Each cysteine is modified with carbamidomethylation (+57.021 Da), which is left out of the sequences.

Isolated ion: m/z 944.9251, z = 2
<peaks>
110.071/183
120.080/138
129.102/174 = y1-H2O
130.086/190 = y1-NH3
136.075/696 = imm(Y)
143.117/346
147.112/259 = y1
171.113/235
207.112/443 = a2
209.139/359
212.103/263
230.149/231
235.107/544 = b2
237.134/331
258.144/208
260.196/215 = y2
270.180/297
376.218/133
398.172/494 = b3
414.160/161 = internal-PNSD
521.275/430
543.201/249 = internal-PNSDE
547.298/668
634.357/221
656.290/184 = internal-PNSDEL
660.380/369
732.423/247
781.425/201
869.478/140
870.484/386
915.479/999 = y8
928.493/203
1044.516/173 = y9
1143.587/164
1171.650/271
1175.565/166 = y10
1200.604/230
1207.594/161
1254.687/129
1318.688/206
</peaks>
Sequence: AYYAMNMEPNSDELLK - 0.90
Calculated mass: 1887.8383 Da; Share of listed intensity explained: 42%; Bond coverage: 7 of 15; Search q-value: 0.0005

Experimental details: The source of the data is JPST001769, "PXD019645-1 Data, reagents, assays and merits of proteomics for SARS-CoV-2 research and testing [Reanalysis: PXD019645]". The protease here was trypsin. The spectra were recorded on Orbitrap Fusion Lumos.